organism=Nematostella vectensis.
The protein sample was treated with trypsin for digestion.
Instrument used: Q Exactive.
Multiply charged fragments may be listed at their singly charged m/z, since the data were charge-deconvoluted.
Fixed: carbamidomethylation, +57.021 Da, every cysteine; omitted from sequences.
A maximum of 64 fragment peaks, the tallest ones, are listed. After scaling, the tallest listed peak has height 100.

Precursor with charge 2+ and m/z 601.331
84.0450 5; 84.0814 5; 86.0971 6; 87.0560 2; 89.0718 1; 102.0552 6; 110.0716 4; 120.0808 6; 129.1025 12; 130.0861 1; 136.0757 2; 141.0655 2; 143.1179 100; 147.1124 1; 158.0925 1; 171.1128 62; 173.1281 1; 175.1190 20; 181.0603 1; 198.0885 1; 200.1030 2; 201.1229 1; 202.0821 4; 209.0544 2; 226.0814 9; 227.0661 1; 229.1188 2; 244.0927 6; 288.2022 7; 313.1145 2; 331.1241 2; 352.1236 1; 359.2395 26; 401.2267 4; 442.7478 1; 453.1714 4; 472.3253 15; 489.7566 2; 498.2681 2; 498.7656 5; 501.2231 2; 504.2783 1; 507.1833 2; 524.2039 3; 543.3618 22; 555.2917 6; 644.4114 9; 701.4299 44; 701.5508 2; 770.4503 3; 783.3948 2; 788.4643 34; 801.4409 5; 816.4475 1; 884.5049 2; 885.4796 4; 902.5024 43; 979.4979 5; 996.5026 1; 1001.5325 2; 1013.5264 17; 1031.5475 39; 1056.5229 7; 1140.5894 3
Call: AVENSGTAIAIR
Posterior probability: 99%
Could also be: n/a
Elemental formula: C50H88N16O18; Calculated monoisotopic mass: 1200.6463 Da; Bond coverage: 10 of 11; Protein: Proteasome subunit alpha type (NEMVEDRAFT_v1g235516, A7SIA2); Location: 30-41; Species: Nematostella vectensis; Order taken from the database: A1-V2
Fragment annotation: 175.1190 (y1) | 288.2022 (y2) | 359.2395 (y3) | 472.3253 (y4) | 543.3618 (y5) | 644.4114 (y6) | 701.4299 (y7) | 788.4643 (y8) | 902.5024 (y9) | 1031.5475 (y10) | 171.1128 (b2) | 501.2231 (b5) | 158.0925 (y1-NH3) | 770.4503 (y8-H2O) | 884.5049 (y9-H2O) | 885.4796 (y9-NH3) | 442.7478 (y9-H2O²⁺) | 1013.5264 (y10-H2O) | 143.1179 (a2) | 201.1229 (int(VE-CO)) | 202.0821 (int(NS)) | 226.0814 (int(EN-H2O)) | 229.1188 (int(VE)) | 244.0927 (int(EN)) | 313.1145 (int(ENS-H2O)) | 331.1241 (int(ENS)) | 84.0450 (immonium E-H2O) | 86.0971 (immonium L/I) | 87.0560 (immonium N) | 102.0552 (immonium E)